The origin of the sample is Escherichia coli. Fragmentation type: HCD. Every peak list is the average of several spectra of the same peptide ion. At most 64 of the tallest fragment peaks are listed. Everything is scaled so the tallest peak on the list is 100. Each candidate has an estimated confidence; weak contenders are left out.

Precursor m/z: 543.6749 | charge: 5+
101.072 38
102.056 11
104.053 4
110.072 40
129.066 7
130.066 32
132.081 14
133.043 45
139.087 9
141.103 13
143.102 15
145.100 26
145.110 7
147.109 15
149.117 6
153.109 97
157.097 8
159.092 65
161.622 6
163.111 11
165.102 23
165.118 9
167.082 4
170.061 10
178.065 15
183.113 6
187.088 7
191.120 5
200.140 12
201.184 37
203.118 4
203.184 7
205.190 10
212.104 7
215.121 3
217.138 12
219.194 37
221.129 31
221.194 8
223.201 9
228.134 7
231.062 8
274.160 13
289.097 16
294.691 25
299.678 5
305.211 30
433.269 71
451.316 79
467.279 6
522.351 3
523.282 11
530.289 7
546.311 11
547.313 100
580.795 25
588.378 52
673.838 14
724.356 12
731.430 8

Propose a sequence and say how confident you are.
(+304.21)-QNLATFC(+57.02)QTWDDENVHK(+304.21) [0.99]

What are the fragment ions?
b2	547.313
y1	451.316
b1	433.269
imm(W)	159.092
y2	588.378
imm(C(cam))	133.043
imm(H)	110.072
imm(Q)	101.072
whole tag	305.211
y2++	294.691
y7++	580.795
int. C(+57.02)Q	289.097
y8++	673.838
y9++	724.356
int. NL-CO	200.140
imm(E)	102.056
y6++	523.282
b4	731.430
int. DD	231.062
b2-NH3	530.289
int. NL	228.134

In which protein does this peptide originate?
Glutamate decarboxylase alpha (gadA, P69908), residues 58 to 74; it is shared, with other genes numbering 1.

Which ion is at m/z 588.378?
m/z: 588.378 | Ion: y2 | Description: the last 2 residues (HK), charge 1+

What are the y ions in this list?
y1, y2, y6, y7, y8 and y9.

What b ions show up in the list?
b1, b2 and b4.